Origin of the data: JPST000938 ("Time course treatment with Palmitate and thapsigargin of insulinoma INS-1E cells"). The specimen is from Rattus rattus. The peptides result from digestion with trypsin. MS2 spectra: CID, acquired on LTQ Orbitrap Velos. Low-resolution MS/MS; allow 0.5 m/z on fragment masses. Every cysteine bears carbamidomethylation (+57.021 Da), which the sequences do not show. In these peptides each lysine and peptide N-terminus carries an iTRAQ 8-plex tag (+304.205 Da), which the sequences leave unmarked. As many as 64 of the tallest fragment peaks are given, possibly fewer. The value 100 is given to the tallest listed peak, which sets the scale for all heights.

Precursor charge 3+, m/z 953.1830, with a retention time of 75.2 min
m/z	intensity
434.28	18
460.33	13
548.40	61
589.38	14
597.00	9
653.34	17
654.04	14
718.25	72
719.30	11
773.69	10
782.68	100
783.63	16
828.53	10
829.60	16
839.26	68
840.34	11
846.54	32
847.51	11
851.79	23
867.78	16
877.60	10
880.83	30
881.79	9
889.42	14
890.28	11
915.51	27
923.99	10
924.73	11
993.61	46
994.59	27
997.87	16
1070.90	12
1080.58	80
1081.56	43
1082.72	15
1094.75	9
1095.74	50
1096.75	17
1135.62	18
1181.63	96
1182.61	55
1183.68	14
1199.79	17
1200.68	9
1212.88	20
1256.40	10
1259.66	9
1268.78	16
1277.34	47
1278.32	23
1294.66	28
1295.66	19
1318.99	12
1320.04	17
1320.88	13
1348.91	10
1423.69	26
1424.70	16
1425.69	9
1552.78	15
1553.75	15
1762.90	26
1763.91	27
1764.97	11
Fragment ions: 460.33 = y4, 589.38 = y5, 846.54 = y7, 993.61 = y8, 1080.58 = y9, 1181.63 = y10, 1294.66 = y11, 1423.69 = y12, 1552.78 = y13, 1762.90 = y15, 1212.88 = y18 2+, 434.28 = b1, 1095.74 = b4, 548.40 = b4 2+, 597.00 = b5 2+, 782.68 = b8 2+, 839.26 = b9 2+, 889.42 = b10 2+, 1070.90 = b13 2+, 1199.79 = b15 2+, 1256.40 = b16 2+, 828.53 = y7-H2O, 880.83 = b10-H2O 2+, 718.25 = b7 2+ or y6, 847.51 = y7 M+1, 994.59 = y8 M+1, 1081.56 = y9 M+1, 1096.75 = b4 M+1, 1182.61 = y10 M+1, 1295.66 = y11 M+1, 1424.70 = y12 M+1, 1553.75 = y13 M+1, 1763.91 = y15 M+1
Possible sequences:
1. EKTQPLEELTSFQEEIATR	0.99
Modified residues: only the fixed ones
Share of listed intensity explained: 71%
Bonds covered: 14 of 18
Protein: Marker of proliferation Ki-67 (Mki67, D4A0Y6)
Neutral mass: 2856.527 Da